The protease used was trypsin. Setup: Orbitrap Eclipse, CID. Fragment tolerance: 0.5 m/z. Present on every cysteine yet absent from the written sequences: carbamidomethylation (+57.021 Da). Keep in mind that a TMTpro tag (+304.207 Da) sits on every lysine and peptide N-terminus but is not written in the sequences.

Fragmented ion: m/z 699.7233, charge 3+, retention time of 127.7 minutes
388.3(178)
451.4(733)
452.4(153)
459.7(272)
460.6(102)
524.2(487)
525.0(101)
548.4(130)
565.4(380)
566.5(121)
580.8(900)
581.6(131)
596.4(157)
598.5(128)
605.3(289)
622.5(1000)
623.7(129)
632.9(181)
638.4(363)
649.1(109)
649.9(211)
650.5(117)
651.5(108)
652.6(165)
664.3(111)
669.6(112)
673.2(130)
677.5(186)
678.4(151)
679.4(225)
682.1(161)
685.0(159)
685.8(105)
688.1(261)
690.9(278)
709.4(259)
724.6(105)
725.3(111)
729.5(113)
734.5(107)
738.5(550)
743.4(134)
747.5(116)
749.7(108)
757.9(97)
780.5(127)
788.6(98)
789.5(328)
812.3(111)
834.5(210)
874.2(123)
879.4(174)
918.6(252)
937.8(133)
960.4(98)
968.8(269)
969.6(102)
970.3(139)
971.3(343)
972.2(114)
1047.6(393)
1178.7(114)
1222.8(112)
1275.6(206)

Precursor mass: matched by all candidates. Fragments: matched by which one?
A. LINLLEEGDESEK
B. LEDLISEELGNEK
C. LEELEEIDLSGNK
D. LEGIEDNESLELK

C, sequence LEELEEIDLSGNK.

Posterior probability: 0.99
Ion assignments: y1 (451.4); y1 isotope (452.4); b6^2 (524.2); y2-NH3 (548.4); y2 (565.4); y2 isotope (566.5); b7^2 (580.8); y3 (622.5); y3 isotope (623.7); b8^2 (638.4); y4 (709.4); b10-H2O^2 (729.5); b10^2 (738.5); b4 (789.5); b5 (918.6); b6 (1047.6); b8 (1275.6)